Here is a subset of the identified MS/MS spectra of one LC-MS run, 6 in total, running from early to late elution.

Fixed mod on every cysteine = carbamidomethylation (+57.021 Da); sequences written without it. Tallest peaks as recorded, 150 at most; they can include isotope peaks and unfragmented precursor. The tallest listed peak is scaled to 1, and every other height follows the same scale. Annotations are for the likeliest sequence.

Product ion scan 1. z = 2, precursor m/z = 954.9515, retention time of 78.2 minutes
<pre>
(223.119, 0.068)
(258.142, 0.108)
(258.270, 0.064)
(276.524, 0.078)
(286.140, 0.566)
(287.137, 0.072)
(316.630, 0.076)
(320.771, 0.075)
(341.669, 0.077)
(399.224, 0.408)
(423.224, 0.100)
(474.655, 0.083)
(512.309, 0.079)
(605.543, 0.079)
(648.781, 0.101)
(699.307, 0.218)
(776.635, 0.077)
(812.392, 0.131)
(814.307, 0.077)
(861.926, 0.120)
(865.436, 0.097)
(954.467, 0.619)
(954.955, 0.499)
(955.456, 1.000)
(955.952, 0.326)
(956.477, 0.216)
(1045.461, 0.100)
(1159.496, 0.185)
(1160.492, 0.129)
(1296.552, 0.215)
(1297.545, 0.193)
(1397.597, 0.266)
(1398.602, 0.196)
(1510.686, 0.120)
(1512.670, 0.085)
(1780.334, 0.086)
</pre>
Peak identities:
mz,ion
955.456,precursor++ iso1
286.140,b3+
954.955,precursor++
399.224,b4+
955.952,precursor++ iso2
1397.597,y12+
699.307,y12++
1296.552,y11+
1398.602,y12+ iso1
1297.545,y11+ iso1
1159.496,y10+
812.392,y14++
1160.492,y10+ iso1
861.926,y15++
1510.686,y13+
258.142,a3+
648.781,y11++
423.224,y3+
865.436,b8+
512.309,b5+
Peptide call: ADVIITHDTGCTTTFEK
Reliability: confident, 99%
Next best: none
Protein match: Heterodisulfide reductase subunit B (aq_394, O66714)

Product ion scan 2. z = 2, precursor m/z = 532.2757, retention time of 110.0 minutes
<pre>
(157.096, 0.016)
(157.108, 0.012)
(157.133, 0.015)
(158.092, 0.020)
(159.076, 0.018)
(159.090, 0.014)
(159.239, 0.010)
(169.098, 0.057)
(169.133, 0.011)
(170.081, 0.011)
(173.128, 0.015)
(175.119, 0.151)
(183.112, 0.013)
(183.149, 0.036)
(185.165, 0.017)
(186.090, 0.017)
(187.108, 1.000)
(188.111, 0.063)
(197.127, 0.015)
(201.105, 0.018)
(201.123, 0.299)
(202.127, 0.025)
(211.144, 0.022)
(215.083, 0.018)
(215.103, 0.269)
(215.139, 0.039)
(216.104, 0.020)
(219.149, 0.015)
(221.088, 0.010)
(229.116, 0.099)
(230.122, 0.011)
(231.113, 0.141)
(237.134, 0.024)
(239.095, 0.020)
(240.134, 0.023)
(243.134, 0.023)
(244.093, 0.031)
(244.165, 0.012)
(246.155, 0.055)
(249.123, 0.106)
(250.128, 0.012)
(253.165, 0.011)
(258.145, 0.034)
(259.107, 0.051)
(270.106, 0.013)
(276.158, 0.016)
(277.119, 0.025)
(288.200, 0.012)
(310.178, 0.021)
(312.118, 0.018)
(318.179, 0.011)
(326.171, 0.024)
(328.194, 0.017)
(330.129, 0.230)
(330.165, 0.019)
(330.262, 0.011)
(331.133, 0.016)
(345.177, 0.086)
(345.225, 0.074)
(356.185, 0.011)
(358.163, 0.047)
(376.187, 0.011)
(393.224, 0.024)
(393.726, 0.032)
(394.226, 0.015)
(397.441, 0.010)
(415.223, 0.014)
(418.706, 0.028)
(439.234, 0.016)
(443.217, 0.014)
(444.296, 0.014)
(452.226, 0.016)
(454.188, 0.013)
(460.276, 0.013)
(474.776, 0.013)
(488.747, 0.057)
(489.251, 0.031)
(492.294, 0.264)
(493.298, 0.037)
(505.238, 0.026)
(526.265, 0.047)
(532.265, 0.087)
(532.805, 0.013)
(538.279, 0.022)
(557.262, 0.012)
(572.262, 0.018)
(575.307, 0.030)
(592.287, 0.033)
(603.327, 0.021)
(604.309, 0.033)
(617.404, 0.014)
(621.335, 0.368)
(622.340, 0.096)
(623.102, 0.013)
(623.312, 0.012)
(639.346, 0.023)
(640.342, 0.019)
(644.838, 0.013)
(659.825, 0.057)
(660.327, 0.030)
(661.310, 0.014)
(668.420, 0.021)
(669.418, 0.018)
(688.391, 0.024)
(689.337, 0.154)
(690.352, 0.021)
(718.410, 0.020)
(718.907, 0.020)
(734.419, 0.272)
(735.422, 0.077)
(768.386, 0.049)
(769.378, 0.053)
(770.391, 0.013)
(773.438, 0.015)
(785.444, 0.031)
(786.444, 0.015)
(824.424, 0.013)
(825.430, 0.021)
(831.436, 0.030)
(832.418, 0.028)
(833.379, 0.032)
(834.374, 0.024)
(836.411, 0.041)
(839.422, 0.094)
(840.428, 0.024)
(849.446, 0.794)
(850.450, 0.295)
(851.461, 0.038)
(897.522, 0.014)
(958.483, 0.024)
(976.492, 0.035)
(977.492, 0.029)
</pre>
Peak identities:
mz,ion
187.108,a2+
849.446,y7+
621.335,y5+
201.123,internal DL-CO
850.450,y7+ iso1
734.419,y6+
215.103,b2+
492.294,y4+
330.129,b3+
175.119,y1+
249.123,internal EF-CO
229.116,internal DL
622.340,y5+ iso1
735.422,y6+ iso1
345.225,y3+
188.111,a2+ iso1
246.155,y2+
259.107,internal EF-H2O
358.163,internal DLE
215.139,internal LE-CO
851.461,y7+ iso2
493.298,y4+ iso1
604.309,y5-NH3+
831.436,y7-H2O+
832.418,y7-NH3+
202.127,internal DL-CO iso1
277.119,internal EF
243.134,internal LE
603.327,y5-H2O+
216.104,b2+ iso1
158.092,y1-NH3+
572.262,b5+
312.118,b3-H2O+
328.194,y3-NH3+
331.133,b3+ iso1
443.217,b4+
157.108,y1-H2O+
250.128,internal EF-CO iso1
318.179,internal FVA
376.187,internal EFV
230.122,internal DL iso1
Peptide call: DVDLEFVAR
Reliability: confident, 99%
Next best: none
Protein match: ATP-dependent zinc metalloprotease FtsH (ftsH, O67077)

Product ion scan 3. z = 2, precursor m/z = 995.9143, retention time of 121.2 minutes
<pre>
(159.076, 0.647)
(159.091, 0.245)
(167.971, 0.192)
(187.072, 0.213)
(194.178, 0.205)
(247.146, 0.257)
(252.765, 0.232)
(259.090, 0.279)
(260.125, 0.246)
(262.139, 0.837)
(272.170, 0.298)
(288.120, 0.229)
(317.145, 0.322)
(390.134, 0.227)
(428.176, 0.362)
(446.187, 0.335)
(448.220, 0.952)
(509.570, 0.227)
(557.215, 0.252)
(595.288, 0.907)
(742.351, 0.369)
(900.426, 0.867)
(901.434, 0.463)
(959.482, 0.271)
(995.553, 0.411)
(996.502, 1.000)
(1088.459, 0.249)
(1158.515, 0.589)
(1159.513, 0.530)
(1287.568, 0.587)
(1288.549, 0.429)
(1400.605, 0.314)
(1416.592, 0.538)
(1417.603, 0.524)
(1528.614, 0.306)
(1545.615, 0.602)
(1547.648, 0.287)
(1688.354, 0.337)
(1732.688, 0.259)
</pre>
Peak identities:
mz,ion
448.220,y3+
595.288,y4+
900.426,y7+
262.139,y2+
159.076,b2+
1158.515,y9+
1287.568,y10+
1416.592,y11+
1159.513,y9+ iso1
1417.603,y11+ iso1
901.434,y7+ iso1
742.351,y5+
428.176,b5-H2O+
446.187,b5+
317.145,b4+
1528.614,y12-NH3+
557.215,b6-H2O+
260.125,b3+
159.091,Imm-W
288.120,internal TGE
187.072,internal GE
Peptide call: TGTGEEEEEEGTFFWDK
Reliability: confident, 99%
Next best: none
Protein match: Uncharacterized lipoprotein aq_1262 (aq_1262, O67301)

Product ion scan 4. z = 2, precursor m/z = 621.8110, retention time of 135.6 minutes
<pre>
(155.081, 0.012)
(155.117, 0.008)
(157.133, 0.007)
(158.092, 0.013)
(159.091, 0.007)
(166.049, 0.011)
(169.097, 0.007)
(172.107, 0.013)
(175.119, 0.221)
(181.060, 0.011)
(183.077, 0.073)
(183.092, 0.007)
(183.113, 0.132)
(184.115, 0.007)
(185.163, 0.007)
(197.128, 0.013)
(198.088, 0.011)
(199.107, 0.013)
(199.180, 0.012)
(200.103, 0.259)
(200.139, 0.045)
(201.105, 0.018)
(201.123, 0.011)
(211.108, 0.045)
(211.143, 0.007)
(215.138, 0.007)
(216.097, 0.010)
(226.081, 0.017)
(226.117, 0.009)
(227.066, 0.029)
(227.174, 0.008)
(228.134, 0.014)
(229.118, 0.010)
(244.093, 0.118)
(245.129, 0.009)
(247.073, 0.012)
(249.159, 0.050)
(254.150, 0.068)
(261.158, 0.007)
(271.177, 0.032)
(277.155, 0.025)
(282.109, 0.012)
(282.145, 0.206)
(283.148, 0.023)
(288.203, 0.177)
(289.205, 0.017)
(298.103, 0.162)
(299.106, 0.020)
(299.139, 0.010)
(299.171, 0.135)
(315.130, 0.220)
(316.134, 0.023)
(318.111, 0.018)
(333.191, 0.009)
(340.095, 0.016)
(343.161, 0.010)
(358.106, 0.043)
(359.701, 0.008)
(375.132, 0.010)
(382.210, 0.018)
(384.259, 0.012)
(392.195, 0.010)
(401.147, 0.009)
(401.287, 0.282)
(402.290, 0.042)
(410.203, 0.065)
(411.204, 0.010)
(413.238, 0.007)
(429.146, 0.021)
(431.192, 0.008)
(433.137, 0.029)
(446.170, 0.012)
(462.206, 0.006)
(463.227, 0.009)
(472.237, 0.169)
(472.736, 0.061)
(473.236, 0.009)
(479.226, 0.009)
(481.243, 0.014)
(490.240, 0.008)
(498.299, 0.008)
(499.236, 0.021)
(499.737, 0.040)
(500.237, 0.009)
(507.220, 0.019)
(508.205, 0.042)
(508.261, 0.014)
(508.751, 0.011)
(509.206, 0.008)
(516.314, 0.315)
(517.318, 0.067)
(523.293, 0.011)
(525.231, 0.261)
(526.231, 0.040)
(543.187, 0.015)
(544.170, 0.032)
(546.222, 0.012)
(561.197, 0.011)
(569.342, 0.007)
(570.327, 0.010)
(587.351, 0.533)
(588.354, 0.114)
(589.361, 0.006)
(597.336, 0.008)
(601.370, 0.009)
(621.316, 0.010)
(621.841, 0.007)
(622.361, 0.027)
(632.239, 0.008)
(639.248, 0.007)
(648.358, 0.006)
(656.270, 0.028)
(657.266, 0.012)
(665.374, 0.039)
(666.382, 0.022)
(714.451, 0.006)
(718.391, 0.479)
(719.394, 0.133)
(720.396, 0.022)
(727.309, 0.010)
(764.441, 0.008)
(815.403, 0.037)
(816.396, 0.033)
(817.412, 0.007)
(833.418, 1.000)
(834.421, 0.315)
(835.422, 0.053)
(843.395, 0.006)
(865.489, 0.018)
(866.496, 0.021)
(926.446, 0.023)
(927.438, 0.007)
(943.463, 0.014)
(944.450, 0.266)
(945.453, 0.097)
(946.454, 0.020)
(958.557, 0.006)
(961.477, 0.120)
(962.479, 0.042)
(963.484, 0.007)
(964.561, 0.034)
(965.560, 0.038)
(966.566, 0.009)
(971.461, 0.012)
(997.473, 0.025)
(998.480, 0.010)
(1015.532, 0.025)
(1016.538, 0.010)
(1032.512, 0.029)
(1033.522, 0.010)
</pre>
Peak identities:
mz,ion
833.418,y7+
587.351,y5+
718.391,y6+
516.314,y4+
834.421,y7+ iso1
401.287,y3+
944.450,y8-NH3+
525.231,b5+
200.103,internal AQ
175.119,y1+
315.130,internal AQD
282.145,b3+
288.203,y2+
472.237,y8-H2O++
299.171,internal VAQ
719.394,y6+ iso1
183.113,a2+
961.477,y8+
244.093,internal QD
588.354,y5+ iso1
945.453,y8-NH3+ iso1
254.150,a3+
517.318,y4+ iso1
410.203,b4+
472.736,y8-H2O++ iso1
835.422,y7+ iso2
211.108,b2+
962.479,y8+ iso1
402.290,y3+ iso1
508.205,b5-NH3+
526.231,b5+ iso1
815.403,y7-H2O+
816.396,y7-NH3+
271.177,y2-NH3+
433.137,internal DMAD
1032.512,y9+
656.270,b6+
283.148,b3+ iso1
316.134,internal AQD iso1
720.396,y6+ iso2
946.454,y8-NH3+ iso2
507.220,b5-H2O+
382.210,a4+
318.111,internal DMA
201.105,internal AQ iso1
289.205,y2+ iso1
943.463,y8-H2O+
481.243,y8++
172.107,internal AQ-CO
158.092,y1-NH3+
384.259,y3-NH3+
446.170,internal AQDM
247.073,internal DM
199.180,internal IL-CO
201.123,internal DI-CO
229.118,internal DI
375.132,internal QDM
411.204,b4+ iso1
216.097,internal QD-CO
727.309,b7+
1033.522,y9+ iso1
570.327,y5-NH3+
392.195,b4-H2O+
473.236,y8-H2O++ iso2
509.206,b5-NH3+ iso1
498.299,y4-H2O+
227.174,internal IL
359.701,y6++
431.192,internal MADI
569.342,y5-H2O+
639.248,b6-NH3+
413.238,internal ADIL
184.115,a2+ iso1
963.484,y8+ iso2
589.361,y5+ iso2
Peptide call: (pyro)-QVAQDMADILR
Reliability: confident, 99%
Next best: none
Protein match: Fructose-1,6-bisphosphate aldolase/phosphatase (fbp, O67659)

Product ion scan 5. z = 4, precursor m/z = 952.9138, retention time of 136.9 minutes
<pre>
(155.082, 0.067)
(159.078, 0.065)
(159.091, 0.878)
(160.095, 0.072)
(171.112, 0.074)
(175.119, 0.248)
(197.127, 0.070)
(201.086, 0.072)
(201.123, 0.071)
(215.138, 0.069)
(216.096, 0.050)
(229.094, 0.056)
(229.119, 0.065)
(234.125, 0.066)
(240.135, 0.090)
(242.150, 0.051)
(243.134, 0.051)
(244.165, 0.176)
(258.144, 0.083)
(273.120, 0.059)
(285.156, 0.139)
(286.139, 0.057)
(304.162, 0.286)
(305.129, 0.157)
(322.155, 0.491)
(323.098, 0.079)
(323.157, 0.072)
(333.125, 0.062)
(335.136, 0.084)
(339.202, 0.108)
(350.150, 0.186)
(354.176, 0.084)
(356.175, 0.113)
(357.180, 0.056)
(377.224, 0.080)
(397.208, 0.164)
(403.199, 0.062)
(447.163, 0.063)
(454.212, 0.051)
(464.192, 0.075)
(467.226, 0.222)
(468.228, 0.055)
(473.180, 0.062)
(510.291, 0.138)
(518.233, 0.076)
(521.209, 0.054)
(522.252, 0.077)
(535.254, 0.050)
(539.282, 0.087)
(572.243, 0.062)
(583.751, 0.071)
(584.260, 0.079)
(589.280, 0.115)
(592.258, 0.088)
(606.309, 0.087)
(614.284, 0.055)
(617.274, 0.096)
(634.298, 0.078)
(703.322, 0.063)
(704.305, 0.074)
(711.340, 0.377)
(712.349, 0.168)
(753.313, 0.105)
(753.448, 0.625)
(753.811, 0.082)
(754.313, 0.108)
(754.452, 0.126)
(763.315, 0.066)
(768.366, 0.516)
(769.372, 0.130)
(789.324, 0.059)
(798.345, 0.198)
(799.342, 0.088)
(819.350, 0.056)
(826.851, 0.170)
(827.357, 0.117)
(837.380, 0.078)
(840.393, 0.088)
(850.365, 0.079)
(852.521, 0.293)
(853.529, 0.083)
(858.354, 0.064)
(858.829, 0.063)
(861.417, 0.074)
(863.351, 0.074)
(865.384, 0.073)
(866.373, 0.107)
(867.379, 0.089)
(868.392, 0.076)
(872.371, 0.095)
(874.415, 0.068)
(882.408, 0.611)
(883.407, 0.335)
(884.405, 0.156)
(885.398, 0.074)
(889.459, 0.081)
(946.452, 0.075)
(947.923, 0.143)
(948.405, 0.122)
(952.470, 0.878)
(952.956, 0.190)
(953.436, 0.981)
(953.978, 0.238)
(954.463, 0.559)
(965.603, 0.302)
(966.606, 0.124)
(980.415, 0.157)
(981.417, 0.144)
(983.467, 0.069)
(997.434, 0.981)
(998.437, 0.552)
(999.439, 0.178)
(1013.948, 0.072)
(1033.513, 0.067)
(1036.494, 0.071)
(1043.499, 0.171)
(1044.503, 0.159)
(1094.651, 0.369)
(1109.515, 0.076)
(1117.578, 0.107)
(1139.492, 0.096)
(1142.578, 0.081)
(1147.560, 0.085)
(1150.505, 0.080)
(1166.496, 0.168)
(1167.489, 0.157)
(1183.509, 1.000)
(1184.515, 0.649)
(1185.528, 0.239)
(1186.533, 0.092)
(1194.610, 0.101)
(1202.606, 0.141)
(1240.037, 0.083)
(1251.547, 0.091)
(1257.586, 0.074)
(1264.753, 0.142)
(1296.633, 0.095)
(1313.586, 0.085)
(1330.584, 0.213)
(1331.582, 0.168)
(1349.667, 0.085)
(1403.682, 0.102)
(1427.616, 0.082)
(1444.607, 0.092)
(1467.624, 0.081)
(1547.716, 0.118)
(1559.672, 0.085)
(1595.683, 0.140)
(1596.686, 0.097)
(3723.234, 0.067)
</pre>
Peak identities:
mz,ion
1183.509,y9+
997.434,y8+
159.091,Imm-W
1184.515,y9+ iso1
882.408,y7+
998.437,y8+ iso1
768.366,y6+
322.155,a2+
711.340,y5+
883.407,y7+ iso1
304.162,y2+
175.119,y1+
1185.528,y9+ iso2
467.226,y3+
1330.584,y10+
350.150,b2+
999.439,y8+ iso2
712.349,y5+ iso1
1331.582,y10+ iso1
1166.496,y9-NH3+
1167.489,y9-NH3+ iso1
980.415,y8-NH3+
884.405,y7+ iso2
981.417,y8-NH3+ iso1
285.156,internal NGL
769.372,y6+ iso1
948.405,precursor-H2O++++
356.175,y5++
339.202,internal PIQ
866.373,b7-H2O+
617.274,b5-NH3+
1186.533,y9+ iso3
1444.607,y11+
240.135,internal GLS-H2O
867.379,b7-H2O+ iso1
592.258,y9++
1313.586,b23++
335.136,internal YNG
258.144,internal GLS
1240.037,b22++
1427.616,y11-NH3+
634.298,b5+
464.192,b3+
704.305,b6-NH3+
171.112,internal GL
865.384,y7-NH3+
323.157,a2+ iso1
160.095,Imm-W iso1
201.086,internal AE
201.123,internal LS
583.751,y9-NH3++
155.082,internal GP
703.322,b6-H2O+
447.163,b3-NH3+
473.180,internal WDNG
273.120,internal QSG
229.094,internal NN
468.228,y3+ iso1
614.284,y4+
521.209,b4+
242.150,internal IQ
216.096,internal QS
Peptide call: WYNGLSYPIQSGHGCIGCAENNFWDNGPFYER
Reliability: fairly confident, 90%
Next best: none
Protein match: Hydrogenase small subunit (mbhS1, O66894)

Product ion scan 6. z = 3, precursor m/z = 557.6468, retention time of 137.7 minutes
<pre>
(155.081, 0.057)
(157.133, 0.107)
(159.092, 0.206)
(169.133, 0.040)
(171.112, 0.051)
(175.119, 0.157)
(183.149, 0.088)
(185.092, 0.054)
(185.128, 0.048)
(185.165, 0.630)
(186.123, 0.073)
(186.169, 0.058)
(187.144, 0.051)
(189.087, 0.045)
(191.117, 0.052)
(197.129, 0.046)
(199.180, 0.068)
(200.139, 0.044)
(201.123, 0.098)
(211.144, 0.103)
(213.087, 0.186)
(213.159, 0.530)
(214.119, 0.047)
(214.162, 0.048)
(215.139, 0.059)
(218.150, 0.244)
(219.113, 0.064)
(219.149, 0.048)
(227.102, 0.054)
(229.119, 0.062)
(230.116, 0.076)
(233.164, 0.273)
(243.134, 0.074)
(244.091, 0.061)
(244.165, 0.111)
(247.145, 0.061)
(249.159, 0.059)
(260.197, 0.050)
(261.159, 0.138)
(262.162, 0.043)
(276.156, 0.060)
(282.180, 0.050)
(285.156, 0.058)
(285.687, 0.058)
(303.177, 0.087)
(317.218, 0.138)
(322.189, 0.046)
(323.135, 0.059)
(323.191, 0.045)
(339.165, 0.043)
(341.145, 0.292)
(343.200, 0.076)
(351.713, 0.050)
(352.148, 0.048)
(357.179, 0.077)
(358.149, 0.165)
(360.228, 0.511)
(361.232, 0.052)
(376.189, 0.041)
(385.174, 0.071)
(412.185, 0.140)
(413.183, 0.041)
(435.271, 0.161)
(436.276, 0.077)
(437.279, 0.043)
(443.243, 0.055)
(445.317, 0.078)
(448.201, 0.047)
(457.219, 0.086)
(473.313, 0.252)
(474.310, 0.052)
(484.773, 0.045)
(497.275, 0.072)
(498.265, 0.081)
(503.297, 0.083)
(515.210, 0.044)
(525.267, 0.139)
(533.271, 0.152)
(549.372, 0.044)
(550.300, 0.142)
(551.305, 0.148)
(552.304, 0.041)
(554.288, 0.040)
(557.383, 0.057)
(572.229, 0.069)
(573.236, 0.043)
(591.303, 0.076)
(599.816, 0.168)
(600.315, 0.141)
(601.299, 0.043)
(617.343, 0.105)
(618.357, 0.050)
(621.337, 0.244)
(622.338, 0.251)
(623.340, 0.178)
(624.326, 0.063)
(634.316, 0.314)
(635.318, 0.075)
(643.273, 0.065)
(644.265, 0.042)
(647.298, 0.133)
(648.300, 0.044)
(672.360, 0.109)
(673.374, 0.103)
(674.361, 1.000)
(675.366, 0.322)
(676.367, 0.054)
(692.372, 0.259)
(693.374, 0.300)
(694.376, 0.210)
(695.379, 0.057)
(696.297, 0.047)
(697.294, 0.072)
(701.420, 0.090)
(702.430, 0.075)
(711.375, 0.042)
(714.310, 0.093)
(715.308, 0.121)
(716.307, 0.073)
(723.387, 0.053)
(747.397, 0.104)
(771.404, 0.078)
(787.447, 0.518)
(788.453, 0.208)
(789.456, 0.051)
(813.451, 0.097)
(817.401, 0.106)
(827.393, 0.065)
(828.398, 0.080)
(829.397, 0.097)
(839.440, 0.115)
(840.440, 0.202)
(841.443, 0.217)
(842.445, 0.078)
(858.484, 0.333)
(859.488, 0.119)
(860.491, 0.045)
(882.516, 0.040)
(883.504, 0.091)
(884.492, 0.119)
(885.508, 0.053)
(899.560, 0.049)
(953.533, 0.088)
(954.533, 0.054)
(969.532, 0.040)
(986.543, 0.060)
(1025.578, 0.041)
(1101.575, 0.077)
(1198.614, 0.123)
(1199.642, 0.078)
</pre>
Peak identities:
mz,ion
674.361,y6+
185.165,a2+
213.159,b2+
787.447,y7+
360.228,b3+
858.484,y8+
675.366,y6+ iso1
341.145,internal PDQ
233.164,internal FL-CO
473.313,b4+
218.150,y2+
788.453,y7+ iso1
159.092,Imm-W
213.087,internal PD
599.816,y11++
358.149,internal GNW
600.315,y11++ iso1
412.185,internal PDQA
525.267,internal PDQAL
261.159,internal FL
317.218,y3+
1198.614,y11+
884.492,b8+
859.488,y8+ iso1
157.133,internal AL-CO
617.343,y5+
211.144,internal LP
201.123,y2-NH3+
813.451,b7+
183.149,internal LP-CO
457.219,internal GNWV
503.297,y4+
445.317,a4+
1101.575,y10+
591.303,y11-NH3++
244.091,internal DQ
247.145,internal VF
986.543,y9+
186.169,a2+ iso1
285.156,internal LGN
185.092,internal PD-CO
676.367,y6+ iso2
361.232,b3+ iso1
171.112,internal LG
789.456,y7+ iso2
219.149,internal VF-CO
214.162,b2+ iso1
185.128,internal AL
860.491,y8+ iso2
200.139,y2-H2O+
262.162,internal FL iso1
Peptide call: IVFLPDQALGNWVAK
Reliability: confident, 99%
Next best: none
Protein match: Quinolinate synthase (nadA, O67730)

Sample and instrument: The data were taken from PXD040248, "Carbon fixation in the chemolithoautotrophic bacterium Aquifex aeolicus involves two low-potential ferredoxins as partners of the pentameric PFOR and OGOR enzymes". Sampled organism(s): Aquifex aeolicus. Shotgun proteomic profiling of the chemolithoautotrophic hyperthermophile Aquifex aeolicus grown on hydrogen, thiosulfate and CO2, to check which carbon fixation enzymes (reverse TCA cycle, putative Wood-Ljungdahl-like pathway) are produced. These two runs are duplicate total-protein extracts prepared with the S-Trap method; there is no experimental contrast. Digestion was done with trypsin. Fragmentation was carried out by HCD, with Q Exactive as the instrument.